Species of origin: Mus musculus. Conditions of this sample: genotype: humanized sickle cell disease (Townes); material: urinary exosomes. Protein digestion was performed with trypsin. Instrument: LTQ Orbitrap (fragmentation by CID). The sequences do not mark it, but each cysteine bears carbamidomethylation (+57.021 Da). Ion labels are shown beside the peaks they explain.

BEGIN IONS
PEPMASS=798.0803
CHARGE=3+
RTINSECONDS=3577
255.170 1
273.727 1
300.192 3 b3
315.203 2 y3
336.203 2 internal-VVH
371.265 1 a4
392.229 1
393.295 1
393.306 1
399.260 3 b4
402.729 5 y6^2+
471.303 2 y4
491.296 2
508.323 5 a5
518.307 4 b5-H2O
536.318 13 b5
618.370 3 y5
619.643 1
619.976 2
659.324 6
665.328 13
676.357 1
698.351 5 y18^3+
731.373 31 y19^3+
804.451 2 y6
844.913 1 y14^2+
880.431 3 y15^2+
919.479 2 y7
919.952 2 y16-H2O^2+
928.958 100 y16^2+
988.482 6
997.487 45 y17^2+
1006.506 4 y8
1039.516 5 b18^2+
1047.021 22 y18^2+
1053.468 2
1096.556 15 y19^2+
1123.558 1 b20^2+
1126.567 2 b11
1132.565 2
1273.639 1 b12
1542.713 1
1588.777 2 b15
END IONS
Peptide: SIVVHPAAGYMFLSDWFRPAK - very strong, 99%
Elemental formula: C114H166N28O27S | Calculated mass: 2391.2198 Da | Precursor error: -0.3 ppm | Explained intensity: 87% | Cleavages seen: 15 of 20 | Organism: Mus musculus | Neutral mass: 2391.219 Da